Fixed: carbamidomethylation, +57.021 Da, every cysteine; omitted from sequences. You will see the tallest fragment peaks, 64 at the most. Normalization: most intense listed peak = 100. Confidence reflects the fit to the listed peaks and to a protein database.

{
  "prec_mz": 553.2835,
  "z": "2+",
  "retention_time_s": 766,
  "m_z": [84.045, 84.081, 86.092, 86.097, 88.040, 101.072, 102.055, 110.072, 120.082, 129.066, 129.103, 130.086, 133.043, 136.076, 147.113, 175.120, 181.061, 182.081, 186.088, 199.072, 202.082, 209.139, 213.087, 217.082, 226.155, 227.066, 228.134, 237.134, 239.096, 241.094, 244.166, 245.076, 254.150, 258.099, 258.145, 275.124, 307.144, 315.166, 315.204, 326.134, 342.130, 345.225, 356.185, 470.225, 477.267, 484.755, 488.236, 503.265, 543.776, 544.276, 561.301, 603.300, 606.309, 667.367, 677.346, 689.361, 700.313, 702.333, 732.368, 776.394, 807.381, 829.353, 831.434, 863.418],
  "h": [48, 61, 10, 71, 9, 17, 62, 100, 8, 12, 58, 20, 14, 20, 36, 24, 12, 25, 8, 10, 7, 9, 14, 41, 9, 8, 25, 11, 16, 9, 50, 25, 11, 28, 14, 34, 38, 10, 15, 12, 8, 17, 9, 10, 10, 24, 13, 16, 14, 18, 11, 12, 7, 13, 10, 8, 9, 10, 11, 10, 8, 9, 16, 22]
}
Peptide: HHVQTPVCK (0.99)
Modifications: only the fixed ones
Chemical formula: C47H76N16O13S
Theoretical neutral mass: 1104.5498 Da
Mass error: +2.3 ppm
Intensity explained: 41%
Bond coverage: 6 of 8
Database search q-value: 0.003
Precursor neutral mass: 1104.552 Da
Order not fixed by the main ion series: Q4-T5, P6-V7
Ions assigned: imm Q-17 at 84.045 | imm K-17 at 84.081 | imm Q at 101.072 | imm H at 110.072 | y1-18 at 129.103 | y1-17 at 130.086 | imm C(cam) at 133.043 | y1 at 147.113 | b2 at 275.124 | y2 at 307.144 | b3-18 at 356.185 | y8^2 at 484.755 | y4 at 503.265 | parent-18^2 at 544.276 | b5 at 603.300 | y6 at 732.368 | y7 at 831.434

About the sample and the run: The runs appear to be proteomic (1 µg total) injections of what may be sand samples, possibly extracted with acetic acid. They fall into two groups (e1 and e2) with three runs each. The sample was digested using trypsin. Fragmentation: HCD.